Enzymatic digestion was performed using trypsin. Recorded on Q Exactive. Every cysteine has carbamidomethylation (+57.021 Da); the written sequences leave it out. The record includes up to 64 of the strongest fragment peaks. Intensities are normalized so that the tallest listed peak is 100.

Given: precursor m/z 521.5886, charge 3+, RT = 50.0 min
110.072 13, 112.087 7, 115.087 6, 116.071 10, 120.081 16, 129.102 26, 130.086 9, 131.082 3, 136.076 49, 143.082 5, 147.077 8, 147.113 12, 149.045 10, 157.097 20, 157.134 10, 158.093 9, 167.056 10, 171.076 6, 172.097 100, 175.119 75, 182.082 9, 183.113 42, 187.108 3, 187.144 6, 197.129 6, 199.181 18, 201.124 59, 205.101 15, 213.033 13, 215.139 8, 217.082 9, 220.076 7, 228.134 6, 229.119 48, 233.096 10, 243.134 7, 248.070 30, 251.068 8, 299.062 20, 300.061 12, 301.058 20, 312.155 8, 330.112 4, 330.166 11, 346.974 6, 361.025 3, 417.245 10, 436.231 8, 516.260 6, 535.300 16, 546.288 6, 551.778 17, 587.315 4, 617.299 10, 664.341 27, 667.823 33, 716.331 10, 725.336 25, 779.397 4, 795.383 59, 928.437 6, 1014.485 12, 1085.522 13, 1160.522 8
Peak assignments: 112.09 [immonium R-NH3], 158.09 [y1-NH3+], 175.12 [y1+], 201.12 [a2+], 229.12 [b2+], 312.16 [b3-H2O+], 330.17 [b3+], 417.25 [y3+], 516.26 [y8++], 546.29 [y4+], 551.78 [y9++], 617.30 [y10++], 667.82 [y11++], 716.33 [y12-H2O++], 725.34 [y12++], 1014.49 [y8-NH3+], 1085.52 [y9-NH3+]
Proposed peptide: LDTMAAEREELER (0.99)
Molecular formula: C63H107N19O25S
Calculated mass: 1561.7406 Da
Precursor error: +2.1 ppm
Matched intensity: 34%
Bonds covered: 8 of 12
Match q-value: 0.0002
Neutral mass: 1561.744 Da